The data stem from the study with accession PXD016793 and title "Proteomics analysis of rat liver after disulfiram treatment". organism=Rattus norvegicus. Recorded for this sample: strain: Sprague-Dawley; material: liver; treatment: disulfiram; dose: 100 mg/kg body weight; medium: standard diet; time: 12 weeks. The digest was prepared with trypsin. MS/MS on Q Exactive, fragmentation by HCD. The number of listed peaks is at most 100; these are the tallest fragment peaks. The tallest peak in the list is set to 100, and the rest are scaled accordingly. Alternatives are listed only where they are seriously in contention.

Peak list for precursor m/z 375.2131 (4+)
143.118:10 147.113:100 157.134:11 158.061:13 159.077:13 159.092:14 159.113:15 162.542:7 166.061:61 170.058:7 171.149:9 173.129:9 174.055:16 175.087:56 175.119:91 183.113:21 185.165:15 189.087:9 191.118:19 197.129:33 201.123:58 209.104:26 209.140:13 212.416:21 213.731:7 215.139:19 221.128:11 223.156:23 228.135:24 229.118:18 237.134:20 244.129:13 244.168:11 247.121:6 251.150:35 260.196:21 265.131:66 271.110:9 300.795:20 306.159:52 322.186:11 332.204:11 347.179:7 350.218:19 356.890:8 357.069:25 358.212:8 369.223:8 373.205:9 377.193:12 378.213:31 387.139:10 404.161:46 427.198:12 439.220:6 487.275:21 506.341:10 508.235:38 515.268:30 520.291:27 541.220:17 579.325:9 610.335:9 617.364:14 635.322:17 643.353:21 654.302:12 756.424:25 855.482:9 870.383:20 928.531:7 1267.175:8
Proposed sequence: [Formyl]-HVLHVQLNRPEK [high]
Modifications: formylation on the N-terminus
Organism: Rattus norvegicus
Order not shown by the fragments: V5-Q6, N8-R9, P10-E11
What each peak is: 147.113: y1 | 265.131: b2 | 166.061: b1 | 378.213: b3 | 515.268: b4 | 756.424: y6 | 643.353: y5 | 487.275: a4 | 237.134: a2 | 350.218: a3 | 617.364: y10++ | 322.186: y5++ | 855.482: b7 | 373.205: y3 | 247.121: b2-H2O